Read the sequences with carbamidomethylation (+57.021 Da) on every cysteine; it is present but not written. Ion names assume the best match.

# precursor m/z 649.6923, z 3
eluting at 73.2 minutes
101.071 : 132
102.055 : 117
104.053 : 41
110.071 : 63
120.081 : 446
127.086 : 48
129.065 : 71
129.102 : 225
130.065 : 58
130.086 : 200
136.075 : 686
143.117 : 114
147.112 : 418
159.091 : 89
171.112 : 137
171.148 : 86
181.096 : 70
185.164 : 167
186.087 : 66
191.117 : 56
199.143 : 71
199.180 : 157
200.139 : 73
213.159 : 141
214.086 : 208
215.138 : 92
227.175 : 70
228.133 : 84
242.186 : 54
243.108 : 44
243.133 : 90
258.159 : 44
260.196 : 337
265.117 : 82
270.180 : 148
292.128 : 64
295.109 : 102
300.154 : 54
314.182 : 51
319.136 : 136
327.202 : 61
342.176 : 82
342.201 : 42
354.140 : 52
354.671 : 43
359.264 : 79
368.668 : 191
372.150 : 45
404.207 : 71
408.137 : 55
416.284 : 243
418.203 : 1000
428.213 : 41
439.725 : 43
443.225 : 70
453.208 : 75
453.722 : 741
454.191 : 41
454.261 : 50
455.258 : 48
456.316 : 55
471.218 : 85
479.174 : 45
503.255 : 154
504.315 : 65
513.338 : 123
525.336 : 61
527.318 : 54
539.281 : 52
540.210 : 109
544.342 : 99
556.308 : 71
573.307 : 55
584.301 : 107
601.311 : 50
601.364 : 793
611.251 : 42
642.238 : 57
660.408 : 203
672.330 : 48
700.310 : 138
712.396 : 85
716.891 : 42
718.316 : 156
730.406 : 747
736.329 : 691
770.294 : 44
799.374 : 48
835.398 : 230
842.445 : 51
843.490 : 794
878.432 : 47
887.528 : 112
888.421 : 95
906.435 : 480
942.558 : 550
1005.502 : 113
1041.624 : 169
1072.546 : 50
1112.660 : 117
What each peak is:
* 147.112 = y1 +K
* 260.196 = y2 +I
* 359.264 = y3 +V
* 416.284 = y4 +G
* 544.342 = y5 +Q
* 601.364 = y6 +G
* 730.406 = y7 +E
* 843.490 = y8 +L
* 942.558 = y9 +V
* 1041.624 = y10 +V
* 1112.660 = y11 +A
* 295.109 = b2 +FM[Oxidation]
* 540.210 = b5 +STG
* 736.329 = b7 +PV
* 835.398 = b8 +V
* 906.435 = b9 +A
* 1005.502 = b10 +V
* 129.102 = y1-H2O
* 130.086 = y1-NH3
* 242.186 = y2-H2O
* 527.318 = y5-NH3
* 712.396 = y7-H2O
* 672.330 = b7-CH4SO
* 718.316 = b7-H2O
* 888.421 = b9-H2O
* 143.117 = internal-VA-CO
* 171.112 = internal-VA
* 171.148 = internal-VV-CO
* 185.164 = internal-VL-CO
* 186.087 = internal-GQ
* 199.143 = internal-VV
* 213.159 = internal-VL
* 215.138 = internal-LE-CO
* 243.108 = internal-GQG
* 243.133 = internal-LE
* 270.180 = internal-VVA
* 300.154 = internal-LEG
* 342.176 = internal-GQGV
* 342.201 = internal-VLE
* 372.150 = internal-EGQG
* 428.213 = internal-LEGQ
* 101.071 = Q immonium
* 102.055 = E immonium
* 104.053 = M immonium
* 120.081 = F immonium
Proposed peptide: FM[Oxidation]STGPVVAVVLEGQGVIK, 99%
Molecular formula: C88H147N21O26S; Monoisotopic mass: 1946.0547 Da; Precursor error: +0.2 ppm; Bonds covered: 14 of 18; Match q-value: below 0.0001; Protein match: Nucleoside diphosphate kinase (LOC116296968, A0A6P8I8H1); Neutral mass: 1946.055 Da

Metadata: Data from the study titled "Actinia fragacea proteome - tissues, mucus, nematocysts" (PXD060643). The specimen is from Actinia fragacea. The sample: material: nematocysts; extract: SDT buffer protein extract, trypsin digest. The protease used was trypsin. Instrument: Q Exactive HF.